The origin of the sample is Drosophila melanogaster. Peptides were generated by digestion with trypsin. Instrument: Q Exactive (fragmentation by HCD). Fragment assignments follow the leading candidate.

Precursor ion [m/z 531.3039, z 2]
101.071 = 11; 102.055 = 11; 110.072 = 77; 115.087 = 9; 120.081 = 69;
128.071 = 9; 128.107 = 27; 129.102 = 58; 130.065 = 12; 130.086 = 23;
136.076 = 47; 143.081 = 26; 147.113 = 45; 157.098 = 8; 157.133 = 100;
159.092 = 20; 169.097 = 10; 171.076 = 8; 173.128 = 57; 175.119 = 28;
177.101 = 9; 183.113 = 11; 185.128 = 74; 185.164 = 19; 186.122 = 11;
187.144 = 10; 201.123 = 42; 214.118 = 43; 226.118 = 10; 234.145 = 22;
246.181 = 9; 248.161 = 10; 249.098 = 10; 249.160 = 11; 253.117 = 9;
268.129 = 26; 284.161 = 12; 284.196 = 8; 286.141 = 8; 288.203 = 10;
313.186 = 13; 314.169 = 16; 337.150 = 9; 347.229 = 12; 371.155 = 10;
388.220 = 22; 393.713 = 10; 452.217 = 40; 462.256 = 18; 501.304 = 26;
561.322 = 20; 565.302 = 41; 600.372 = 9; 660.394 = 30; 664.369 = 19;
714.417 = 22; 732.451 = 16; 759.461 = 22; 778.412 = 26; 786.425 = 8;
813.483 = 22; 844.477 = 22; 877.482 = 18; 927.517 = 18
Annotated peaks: a2 at 157.133, b2 at 185.128, y1-H2O at 129.102, y1 at 147.113, y5 at 565.302, y4 at 452.217, y7 at 778.412, y5-CH4SO at 501.304, y1-NH3 at 130.086, y7-CH4SO at 714.417, y8-CH4SO at 813.483, y4-CH4SO at 388.220, y6 at 664.369, y8 at 877.482, VNV internal at 313.186, y2 at 248.161, y6-CH4SO at 600.372, b3 at 284.196
Call: AIVNVIGM(ox)TK [very high]
Modified residues: oxidation on M8 | Calculated mass: 1060.5951 Da | Precursor error: -1.7 ppm | Explained intensity: 39% | Bond coverage: 7 of 9 | Order taken from the database: A1-I2, G7-M8